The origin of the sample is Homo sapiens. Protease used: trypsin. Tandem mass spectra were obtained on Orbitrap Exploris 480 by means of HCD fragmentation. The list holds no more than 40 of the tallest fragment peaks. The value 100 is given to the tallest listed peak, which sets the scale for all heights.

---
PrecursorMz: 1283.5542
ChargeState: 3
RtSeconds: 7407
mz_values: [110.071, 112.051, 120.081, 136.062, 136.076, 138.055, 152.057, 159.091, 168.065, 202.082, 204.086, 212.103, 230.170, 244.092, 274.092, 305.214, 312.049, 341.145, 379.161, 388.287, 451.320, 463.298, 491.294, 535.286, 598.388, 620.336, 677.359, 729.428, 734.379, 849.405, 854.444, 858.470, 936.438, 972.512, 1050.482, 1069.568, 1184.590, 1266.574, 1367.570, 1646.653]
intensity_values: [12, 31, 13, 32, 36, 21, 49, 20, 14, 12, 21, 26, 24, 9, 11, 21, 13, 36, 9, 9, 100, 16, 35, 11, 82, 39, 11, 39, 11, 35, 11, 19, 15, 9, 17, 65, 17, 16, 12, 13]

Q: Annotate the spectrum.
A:
ion	m/z
y1	451.320
y2	598.388
y3	729.428
y4	858.470
y5	972.512
y6	1069.568
y6++	535.286
y7	1184.590
b1	491.294
b2	620.336
b3	677.359
b4	734.379
b5	849.405
b6	936.438
b7	1050.482
b10	1367.570
a1	463.298
SN internal	202.082
PN internal	212.103
NE internal	244.092
PNE internal	341.145
F immonium	120.081
Y immonium	136.076
W immonium	159.091
cleaved tag	305.214

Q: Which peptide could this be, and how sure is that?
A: (tmtpro)-WEGGDSNSDDYDLESDMSNGWDPNEMFK(tmtpro) [0.99]

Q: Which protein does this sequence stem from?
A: Ataxin-2-like protein (ATXN2L, Q8WWM7), residues 231 to 258.